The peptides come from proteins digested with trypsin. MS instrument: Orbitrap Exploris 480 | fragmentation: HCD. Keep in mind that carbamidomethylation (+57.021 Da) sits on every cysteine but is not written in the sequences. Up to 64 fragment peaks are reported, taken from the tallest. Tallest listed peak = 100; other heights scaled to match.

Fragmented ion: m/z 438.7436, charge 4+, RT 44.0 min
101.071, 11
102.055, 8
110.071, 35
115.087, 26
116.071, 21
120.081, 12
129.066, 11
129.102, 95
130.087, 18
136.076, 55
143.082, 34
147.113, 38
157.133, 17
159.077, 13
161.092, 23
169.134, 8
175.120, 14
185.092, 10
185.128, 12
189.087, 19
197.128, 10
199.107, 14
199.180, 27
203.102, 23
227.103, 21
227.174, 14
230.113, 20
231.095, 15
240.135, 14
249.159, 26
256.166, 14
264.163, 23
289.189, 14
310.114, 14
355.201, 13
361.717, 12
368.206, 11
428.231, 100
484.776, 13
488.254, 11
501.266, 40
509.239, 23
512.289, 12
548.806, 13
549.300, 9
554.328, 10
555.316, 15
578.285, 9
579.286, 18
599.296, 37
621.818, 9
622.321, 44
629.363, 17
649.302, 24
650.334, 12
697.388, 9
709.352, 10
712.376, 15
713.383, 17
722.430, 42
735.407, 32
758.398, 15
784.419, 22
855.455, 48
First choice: TEKPVTGALPEKPDAAK, almost certain, 99%
Modified residues: none
Mass error: -0.7 ppm
Bonds covered: 12 of 16
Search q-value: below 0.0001
Observed mass: 1750.945 Da
Fragment matches: 102.055 [imm. E] | 129.102 [y1-18] | 130.087 [y1-17] | 147.113 [y1] | 203.102 [a2] | 230.113 [int TGA] | 231.095 [b2] | 289.189 [y3] | 428.231 [y8(2+)] | 484.776 [y9(2+)] | 501.266 [y5] | 548.806 [y11(2+)] | 555.316 [b5] | 629.363 [y6] | 697.388 [y14(2+)] | 713.383 [b7] | 758.398 [y7] | 784.419 [b8] | 855.455 [y8]
Probable second peptide in the scan: AALLQM(ox)SK (2+, m/z 439.24): 143.082 [b2] | 256.166 [b3] | 509.239 [y4] | 622.321 [y5] | 735.407 [y6]